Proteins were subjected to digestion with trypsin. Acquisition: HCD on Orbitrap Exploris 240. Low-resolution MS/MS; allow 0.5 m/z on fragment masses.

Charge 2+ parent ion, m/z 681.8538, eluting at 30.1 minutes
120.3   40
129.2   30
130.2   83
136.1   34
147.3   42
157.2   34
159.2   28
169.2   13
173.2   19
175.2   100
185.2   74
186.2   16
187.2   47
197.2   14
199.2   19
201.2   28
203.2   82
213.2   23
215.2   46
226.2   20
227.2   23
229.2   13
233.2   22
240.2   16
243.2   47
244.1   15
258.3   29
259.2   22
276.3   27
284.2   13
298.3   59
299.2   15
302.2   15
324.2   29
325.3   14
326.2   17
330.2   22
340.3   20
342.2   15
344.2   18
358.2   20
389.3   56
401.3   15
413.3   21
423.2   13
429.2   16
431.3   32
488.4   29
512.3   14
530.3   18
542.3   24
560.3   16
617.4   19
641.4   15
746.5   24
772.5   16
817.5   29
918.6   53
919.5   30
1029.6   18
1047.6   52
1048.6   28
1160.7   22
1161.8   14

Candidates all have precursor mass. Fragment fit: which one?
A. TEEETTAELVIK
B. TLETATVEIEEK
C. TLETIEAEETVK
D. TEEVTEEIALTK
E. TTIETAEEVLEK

Answer E: TTIETAEEVLEK.

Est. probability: 99%
Peak identities: {"129.2": "y1-18", "130.2": "y1-17", "147.3": "y1", "175.2": "a2", "185.2": "b2-18", "203.2": "b2", "258.3": "y2-18", "276.3": "y2", "298.3": "b3-18", "389.3": "y3", "488.4": "y4", "617.4": "y5 or b6", "746.5": "y6 or b7", "817.5": "y7", "918.6": "y8", "919.5": "y8 iso1", "1029.6": "y9-18", "1047.6": "y9", "1048.6": "y9 iso1", "1160.7": "y10", "1161.8": "y10 iso1"}